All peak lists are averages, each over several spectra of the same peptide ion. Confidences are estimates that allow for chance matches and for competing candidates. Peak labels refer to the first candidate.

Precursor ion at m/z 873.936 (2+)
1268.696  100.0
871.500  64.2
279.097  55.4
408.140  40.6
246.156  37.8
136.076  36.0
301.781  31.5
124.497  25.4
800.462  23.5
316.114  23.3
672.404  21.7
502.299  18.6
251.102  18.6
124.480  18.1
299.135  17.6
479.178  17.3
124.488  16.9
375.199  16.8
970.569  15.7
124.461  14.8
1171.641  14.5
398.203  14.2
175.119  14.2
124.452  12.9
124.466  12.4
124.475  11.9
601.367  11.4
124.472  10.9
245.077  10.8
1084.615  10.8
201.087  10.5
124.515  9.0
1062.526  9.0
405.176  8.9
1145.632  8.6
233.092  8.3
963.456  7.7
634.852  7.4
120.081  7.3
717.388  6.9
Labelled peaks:
ion	m/z
y1 +R	175.119
y2 +A	246.156
y3 +E	375.199
y4 +I(+14.02)	502.299
y5 +V	601.367
y6 +A	672.404
y7 +Q	800.462
y8 +A	871.500
y9 +V	970.569
y10 +N	1084.615
y11 +S	1171.641
y12 +P	1268.696
y12++	634.852
b2 +YD	279.097
b3 +E	408.140
b4 +A	479.178
a2	251.102
int(EA)	201.087
int(DE)	245.077
int(PSN)	299.135
int(DEA)	316.114
int(PSNV)	398.203
Imm-Y	136.076
Ranking: {"YDEAPSNVAQAVI(+14.02)EAR": 0.99}
Chemical formula: C75H119N21O27; Theoretical neutral mass: 1745.8584 Da; Matched intensity: 73%; Backbone bonds with an ion: 14 of 15; From protein: Elongation factor G (fusA, P0A6M8); Position in protein: 687-702; Species: Escherichia coli; Residues whose order the peaks leave open: Y1-D2

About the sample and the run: Species of origin: Escherichia coli. Fragmentation was carried out by HCD.